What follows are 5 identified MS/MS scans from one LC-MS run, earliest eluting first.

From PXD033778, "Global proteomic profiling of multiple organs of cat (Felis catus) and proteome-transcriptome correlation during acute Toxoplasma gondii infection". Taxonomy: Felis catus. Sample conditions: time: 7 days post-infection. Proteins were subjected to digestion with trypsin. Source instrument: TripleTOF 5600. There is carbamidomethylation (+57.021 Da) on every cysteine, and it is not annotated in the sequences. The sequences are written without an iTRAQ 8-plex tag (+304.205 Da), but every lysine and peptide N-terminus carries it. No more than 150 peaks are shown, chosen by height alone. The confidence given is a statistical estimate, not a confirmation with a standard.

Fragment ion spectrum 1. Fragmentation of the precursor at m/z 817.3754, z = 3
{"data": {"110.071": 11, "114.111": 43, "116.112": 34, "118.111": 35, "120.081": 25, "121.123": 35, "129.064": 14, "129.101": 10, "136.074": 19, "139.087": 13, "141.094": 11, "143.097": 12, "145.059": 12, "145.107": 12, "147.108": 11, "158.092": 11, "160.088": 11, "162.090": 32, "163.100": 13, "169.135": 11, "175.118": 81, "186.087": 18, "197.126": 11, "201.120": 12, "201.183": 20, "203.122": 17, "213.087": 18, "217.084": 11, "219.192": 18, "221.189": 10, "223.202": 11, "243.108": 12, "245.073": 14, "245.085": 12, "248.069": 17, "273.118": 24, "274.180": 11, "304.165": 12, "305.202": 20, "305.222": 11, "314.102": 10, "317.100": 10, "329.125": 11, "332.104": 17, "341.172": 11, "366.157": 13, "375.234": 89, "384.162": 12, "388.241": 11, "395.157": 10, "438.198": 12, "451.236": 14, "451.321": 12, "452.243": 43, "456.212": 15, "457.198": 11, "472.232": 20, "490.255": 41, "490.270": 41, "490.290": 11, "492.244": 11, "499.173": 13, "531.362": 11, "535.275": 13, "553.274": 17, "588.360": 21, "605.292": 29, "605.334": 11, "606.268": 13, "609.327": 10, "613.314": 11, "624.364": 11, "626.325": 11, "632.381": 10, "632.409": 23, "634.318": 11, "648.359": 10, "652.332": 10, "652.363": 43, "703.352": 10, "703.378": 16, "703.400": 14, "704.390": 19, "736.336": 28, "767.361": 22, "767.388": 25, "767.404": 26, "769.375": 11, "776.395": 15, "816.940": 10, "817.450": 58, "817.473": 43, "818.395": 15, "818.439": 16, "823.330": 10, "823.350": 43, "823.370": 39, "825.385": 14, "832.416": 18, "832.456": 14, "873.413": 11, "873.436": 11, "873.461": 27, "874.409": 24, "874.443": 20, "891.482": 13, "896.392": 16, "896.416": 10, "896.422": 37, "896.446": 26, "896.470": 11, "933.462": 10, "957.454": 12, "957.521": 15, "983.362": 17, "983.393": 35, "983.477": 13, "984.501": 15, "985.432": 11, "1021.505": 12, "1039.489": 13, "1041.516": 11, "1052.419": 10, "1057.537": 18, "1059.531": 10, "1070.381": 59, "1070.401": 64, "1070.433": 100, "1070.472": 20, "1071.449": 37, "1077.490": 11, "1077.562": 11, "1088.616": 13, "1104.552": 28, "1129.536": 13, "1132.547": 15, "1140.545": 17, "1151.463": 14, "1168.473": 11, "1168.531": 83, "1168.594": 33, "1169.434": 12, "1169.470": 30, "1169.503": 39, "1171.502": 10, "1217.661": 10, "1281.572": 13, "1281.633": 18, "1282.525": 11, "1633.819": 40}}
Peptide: M(+15.99)TVDESGQLVSCSMDDTVR - confident, 99%
Residues whose order the peaks leave open: T2-V3, G7-Q8, T17-V18
Peaks accounted for: 1070.433 [y9+], 375.234 [y3+], 1168.531 [b8+], 175.118 [y1+], 452.243 [b1+], 652.363 [b3+], 114.111 [reporter], 490.255 [y4+], 1169.503 [y10+], 823.370 [y7+], 896.422 [b5+], 118.111 [reporter], 121.123 [reporter], 983.393 [y8+], 116.112 [reporter], 605.292 [y5+], 1104.552 [b8-CH4SO+], 736.336 [y6+], 767.388 [b4+], 273.118 [internal SGQ], 1281.633 [b9+], 1140.545 [a8+], 1151.463 [y10-H2O+], 535.275 [b2-H2O+], 983.477 [b6+], 158.092 [y1-NH3+], 624.364 [a3+], 1052.419 [y9-H2O+]

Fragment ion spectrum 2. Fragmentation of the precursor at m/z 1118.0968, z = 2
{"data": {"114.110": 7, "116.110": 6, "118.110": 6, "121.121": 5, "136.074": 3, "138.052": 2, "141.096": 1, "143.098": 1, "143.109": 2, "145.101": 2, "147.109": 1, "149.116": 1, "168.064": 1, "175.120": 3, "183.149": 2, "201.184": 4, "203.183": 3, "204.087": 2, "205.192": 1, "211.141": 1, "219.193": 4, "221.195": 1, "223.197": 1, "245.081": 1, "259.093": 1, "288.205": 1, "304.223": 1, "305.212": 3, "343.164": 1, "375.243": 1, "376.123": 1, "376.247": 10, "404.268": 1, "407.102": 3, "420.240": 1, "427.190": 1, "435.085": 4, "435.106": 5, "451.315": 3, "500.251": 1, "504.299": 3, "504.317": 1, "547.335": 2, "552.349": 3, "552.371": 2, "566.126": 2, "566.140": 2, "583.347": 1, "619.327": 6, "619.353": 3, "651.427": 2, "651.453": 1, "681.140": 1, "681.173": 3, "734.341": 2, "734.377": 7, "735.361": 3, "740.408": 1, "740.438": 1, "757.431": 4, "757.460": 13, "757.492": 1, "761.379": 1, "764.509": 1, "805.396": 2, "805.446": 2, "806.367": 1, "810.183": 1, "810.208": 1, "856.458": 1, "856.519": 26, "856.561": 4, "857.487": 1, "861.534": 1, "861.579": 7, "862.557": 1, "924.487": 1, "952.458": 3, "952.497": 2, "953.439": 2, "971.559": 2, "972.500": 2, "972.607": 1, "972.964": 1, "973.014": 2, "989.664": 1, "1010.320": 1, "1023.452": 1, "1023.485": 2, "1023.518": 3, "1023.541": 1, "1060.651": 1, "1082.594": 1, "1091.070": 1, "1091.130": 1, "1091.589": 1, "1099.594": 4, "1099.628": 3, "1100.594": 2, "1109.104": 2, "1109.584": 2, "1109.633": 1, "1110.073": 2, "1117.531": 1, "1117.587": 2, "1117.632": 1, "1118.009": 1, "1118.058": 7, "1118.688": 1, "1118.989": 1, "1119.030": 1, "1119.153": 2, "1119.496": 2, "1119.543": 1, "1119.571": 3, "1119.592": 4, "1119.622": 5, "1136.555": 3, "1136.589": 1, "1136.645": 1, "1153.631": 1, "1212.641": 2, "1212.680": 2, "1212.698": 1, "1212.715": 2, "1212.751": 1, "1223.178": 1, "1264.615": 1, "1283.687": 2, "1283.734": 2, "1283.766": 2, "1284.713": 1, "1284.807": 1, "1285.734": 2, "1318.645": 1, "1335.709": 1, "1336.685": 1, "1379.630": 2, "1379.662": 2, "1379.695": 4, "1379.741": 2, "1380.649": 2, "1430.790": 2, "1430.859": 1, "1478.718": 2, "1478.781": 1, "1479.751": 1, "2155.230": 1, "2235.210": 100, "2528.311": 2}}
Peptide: AQDDAFALQDVPLSSVVR - confident, 99%
Residues whose order the peaks leave open: P12-V17
Peaks accounted for: 856.519 [y8+], 757.460 [y7+], 376.247 [b1+], 734.377 [b4+], 114.110 [reporter], 118.110 [reporter], 116.110 [reporter], 619.327 [b3+], 121.121 [reporter], 1023.518 [b7+], 175.120 [y1+], 1099.628 [y10+], 952.458 [b6+], 504.299 [b2+], 305.212 [cleaved tag], 1109.584 [precursor-NH3++], 1430.790 [y13+], 805.396 [b5+], 1379.662 [b10+], 971.559 [y9+], 1109.104 [precursor-H2O++], 1283.734 [y12+], 1478.718 [b11+], 1082.594 [y10-NH3+], 1212.698 [y11+], 740.438 [y7-NH3+], 1136.589 [b8+]

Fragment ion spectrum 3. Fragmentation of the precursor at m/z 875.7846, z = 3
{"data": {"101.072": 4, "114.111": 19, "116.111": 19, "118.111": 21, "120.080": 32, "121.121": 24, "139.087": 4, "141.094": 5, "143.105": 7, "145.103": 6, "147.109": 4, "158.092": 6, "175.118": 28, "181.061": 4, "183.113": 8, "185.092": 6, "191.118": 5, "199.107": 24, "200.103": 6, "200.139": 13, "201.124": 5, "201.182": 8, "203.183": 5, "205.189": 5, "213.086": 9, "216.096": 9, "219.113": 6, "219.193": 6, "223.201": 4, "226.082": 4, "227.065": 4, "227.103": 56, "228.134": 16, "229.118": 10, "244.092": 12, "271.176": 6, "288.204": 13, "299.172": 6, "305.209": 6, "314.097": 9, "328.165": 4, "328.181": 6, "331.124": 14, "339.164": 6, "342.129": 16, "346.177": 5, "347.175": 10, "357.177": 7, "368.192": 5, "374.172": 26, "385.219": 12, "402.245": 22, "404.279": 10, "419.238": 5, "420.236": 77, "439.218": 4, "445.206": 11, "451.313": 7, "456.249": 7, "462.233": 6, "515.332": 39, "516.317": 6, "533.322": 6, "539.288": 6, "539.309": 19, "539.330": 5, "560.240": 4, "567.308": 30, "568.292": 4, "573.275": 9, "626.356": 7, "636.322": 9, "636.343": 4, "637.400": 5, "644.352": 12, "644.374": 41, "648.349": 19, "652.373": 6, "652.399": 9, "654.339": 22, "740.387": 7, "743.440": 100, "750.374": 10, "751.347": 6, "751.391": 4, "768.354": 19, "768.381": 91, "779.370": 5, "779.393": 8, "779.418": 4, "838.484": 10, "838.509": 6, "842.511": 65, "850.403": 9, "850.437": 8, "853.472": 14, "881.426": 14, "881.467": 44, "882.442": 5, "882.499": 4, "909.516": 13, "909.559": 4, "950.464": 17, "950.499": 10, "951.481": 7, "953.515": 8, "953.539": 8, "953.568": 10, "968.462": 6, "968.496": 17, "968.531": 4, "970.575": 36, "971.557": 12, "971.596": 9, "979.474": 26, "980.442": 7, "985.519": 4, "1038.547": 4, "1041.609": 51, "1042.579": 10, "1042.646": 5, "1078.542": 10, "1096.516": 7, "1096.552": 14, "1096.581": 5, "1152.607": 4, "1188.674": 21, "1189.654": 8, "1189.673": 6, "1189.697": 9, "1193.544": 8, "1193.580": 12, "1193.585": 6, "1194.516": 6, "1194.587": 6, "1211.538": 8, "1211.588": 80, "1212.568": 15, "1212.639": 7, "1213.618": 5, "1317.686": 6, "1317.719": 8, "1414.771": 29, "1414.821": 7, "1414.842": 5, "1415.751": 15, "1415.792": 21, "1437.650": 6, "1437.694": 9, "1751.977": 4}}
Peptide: DFSNLSQDPEFAQVVELNLR - confident, 99%
Residues whose order the peaks leave open: none
Peaks accounted for: 743.440 [y6+], 768.381 [b4+], 1211.588 [b8+], 420.236 [b1+], 842.511 [y7+], 227.103 [internal PE], 1041.609 [y9+], 881.467 [b5+], 644.374 [y5+], 515.332 [y4+], 970.575 [y8+], 567.308 [b2+], 1414.771 [y12+], 175.118 [y1+], 374.172 [internal PEF], 199.107 [internal PE-CO], 121.121 [reporter], 402.245 [y3+], 654.339 [b3+], 118.111 [reporter], 1188.674 [y10+], 539.309 [a2+], 114.111 [reporter], 116.111 [reporter], 968.496 [b6+], 228.134 [internal NL], 342.129 [internal DPE], 853.472 [a5+], 1096.552 [b7+], 331.124 [internal SQD], 288.204 [y2+], 200.139 [internal NL-CO], 385.219 [y3-NH3+], 244.092 [internal QD], 1193.580 [b8-H2O+], 445.206 [internal PEFA], 1078.542 [b7-H2O+], 950.499 [b6-H2O+], 750.374 [b4-H2O+], 229.118 [internal VE], 347.175 [internal FAQ], 216.096 [internal SQ], 636.322 [b3-H2O+], 1437.694 [b10+], 213.086 [internal DP], 953.539 [y8-NH3+], 183.113 [internal LS-H2O], 1317.719 [y11+], 740.387 [a4+], 626.356 [a3+], 951.481 [b6-NH3+], 456.249 [internal QVVE], 357.177 [internal ELN], 219.113 [internal FA], 462.233 [internal FSNL], 1194.587 [b8-H2O+ isotope], 751.347 [b4-NH3+], 1189.673 [y10+ isotope], 299.172 [internal AQV], 271.176 [y2-NH3+], 158.092 [y1-NH3+], 200.103 [internal AQ], 339.164 [internal ELN-H2O], 185.092 [internal DP-CO], 201.124 [internal LS], 191.118 [internal FA-CO], 101.072 [immonium Q]

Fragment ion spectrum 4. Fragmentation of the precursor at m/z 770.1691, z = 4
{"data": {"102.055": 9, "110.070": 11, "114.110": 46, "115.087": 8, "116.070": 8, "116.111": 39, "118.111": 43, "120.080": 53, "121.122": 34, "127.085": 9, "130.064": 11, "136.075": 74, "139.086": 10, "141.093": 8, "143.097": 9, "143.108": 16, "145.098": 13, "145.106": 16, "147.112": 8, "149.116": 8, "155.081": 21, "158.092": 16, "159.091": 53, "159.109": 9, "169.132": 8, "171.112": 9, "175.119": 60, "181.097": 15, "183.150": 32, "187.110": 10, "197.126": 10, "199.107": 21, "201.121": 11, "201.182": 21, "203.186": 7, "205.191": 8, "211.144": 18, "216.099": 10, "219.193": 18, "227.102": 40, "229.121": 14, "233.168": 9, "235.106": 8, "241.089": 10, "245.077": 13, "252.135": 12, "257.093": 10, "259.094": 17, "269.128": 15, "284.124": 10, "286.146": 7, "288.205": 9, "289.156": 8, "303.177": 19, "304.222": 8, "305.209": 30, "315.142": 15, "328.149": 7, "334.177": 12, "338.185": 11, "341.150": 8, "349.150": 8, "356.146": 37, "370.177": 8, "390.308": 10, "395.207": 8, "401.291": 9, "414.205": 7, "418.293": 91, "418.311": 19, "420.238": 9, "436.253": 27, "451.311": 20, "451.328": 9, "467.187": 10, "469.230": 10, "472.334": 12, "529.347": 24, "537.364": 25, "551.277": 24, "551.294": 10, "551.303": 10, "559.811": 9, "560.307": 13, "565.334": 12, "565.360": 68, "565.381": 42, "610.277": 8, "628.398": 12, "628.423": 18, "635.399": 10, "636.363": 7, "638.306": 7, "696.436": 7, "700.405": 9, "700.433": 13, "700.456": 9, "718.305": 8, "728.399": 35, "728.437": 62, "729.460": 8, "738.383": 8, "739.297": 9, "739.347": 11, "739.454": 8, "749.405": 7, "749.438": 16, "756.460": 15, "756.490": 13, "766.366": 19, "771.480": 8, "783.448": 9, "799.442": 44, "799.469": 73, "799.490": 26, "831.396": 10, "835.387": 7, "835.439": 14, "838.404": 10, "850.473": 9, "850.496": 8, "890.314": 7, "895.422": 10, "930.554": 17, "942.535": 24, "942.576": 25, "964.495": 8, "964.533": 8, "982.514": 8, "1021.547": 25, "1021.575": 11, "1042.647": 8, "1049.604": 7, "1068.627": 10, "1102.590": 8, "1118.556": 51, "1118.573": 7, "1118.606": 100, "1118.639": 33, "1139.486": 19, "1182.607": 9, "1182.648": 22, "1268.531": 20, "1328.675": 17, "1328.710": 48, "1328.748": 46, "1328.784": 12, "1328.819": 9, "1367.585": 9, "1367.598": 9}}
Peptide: LFYAPTAGGPEELVPIPGNTNYAILR - confident, 99%
Residues whose order the peaks leave open: P5-A7, P10-V14, P15-I16
Peaks accounted for: 1118.606 [y10+], 418.293 [b1+], 136.075 [immonium Y], 799.469 [b4+], 565.360 [b2+], 728.437 [b3+], 175.119 [y1+], 114.110 [reporter], 1328.748 [y12+], 118.111 [reporter], 116.111 [reporter], 356.146 [internal PEE], 121.122 [reporter], 537.364 [a2+], 1021.547 [y9+], 1182.648 [b9+], 749.438 [y6+], 158.092 [y1-NH3+], 269.128 [internal PGN], 700.433 [a3+], 472.334 [y4+], 635.399 [y5+], 1068.627 [b7+], 390.308 [a1+], 469.230 [internal PEEL], 284.124 [internal GPE], 551.294 [y10-NH3++], 102.055 [immonium E], 288.205 [y2+], 401.291 [y3+], 850.473 [y7+], 559.811 [y10++], 341.150 [internal GGPE], 771.480 [a4+], 964.533 [y8+], 370.177 [internal PGNT], 349.150 [internal NYA]

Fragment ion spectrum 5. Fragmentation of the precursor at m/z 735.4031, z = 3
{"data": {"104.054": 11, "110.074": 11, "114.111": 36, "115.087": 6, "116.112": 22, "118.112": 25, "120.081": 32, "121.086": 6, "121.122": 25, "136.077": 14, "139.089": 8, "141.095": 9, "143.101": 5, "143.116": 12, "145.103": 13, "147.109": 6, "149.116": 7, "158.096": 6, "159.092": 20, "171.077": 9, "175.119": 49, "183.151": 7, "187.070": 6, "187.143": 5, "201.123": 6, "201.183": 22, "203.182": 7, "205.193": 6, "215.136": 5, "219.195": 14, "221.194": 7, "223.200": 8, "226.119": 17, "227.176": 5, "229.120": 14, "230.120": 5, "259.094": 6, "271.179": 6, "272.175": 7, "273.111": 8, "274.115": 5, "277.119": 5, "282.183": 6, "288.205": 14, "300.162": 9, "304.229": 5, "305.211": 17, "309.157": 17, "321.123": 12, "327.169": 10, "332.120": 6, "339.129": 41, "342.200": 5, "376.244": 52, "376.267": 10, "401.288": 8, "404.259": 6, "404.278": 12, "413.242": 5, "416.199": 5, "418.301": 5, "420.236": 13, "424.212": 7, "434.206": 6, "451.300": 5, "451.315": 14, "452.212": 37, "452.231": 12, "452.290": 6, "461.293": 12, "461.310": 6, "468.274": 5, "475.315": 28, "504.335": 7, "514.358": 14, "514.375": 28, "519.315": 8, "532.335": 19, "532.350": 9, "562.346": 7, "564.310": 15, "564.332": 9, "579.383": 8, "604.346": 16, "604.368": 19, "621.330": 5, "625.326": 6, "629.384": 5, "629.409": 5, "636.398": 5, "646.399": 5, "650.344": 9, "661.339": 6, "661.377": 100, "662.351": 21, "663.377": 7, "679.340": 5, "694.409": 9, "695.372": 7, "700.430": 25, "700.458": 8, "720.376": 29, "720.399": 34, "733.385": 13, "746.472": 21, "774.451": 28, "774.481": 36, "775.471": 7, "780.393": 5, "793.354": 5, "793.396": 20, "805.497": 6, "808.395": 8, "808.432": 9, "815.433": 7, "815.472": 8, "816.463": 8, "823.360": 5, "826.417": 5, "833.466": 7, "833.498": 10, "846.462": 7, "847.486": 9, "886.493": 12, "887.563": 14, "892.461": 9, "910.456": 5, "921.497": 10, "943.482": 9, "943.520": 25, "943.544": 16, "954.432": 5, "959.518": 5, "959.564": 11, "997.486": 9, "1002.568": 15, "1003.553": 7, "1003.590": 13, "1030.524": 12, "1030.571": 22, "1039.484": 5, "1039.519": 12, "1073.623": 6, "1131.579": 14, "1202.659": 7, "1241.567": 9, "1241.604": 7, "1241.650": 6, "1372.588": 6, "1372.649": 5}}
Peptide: AVEGLLDATSGADADLLLR - confident, 99%
Residues whose order the peaks leave open: none
Peaks accounted for: 661.377 [b4+], 376.244 [b1+], 175.119 [y1+], 114.111 [reporter], 774.481 [b5+], 475.315 [b2+], 514.375 [y4+], 943.520 [y9+], 700.430 [y6+], 121.122 [reporter], 118.112 [reporter], 116.112 [reporter], 1030.571 [y10+], 746.472 [a5+], 604.368 [b3+], 305.211 [cleaved tag], 1002.568 [b7+], 887.563 [b6+], 1131.579 [y11+], 288.205 [y2+], 886.493 [y8+], 650.344 [y13-H2O++], 815.472 [y7+], 401.288 [y3+], 1202.659 [y12+], 271.179 [y2-NH3+], 1073.623 [b8+], 158.096 [y1-NH3+], 413.242 [internal EGLL], 629.409 [y5+]